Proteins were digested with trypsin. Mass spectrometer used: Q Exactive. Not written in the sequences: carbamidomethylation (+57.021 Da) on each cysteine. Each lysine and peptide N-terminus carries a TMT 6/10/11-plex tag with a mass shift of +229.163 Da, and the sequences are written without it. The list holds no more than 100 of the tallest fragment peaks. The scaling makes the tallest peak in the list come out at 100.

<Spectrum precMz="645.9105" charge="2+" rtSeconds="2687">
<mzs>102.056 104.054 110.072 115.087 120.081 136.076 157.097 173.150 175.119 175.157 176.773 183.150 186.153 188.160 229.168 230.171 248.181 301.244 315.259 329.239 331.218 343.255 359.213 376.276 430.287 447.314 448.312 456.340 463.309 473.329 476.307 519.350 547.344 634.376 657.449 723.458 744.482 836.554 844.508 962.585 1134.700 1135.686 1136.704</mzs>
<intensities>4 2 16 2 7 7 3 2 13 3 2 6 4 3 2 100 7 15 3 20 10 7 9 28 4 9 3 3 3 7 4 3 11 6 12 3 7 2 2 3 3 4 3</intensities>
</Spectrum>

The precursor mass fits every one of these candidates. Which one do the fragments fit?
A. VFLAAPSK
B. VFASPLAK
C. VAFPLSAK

B

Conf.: 0.99
Identified fragments: 120.081: immonium F | 230.171: cleaved tag | 301.244: a1 | 329.239: b1 | 376.276: y1 | 430.287: y2-NH3 | 447.314: y2 | 448.312: a2 | 476.307: b2 | 519.350: a3 | 547.344: b3 | 634.376: b4 | 657.449: y4 | 744.482: y5 | 844.508: b6 | 962.585: y7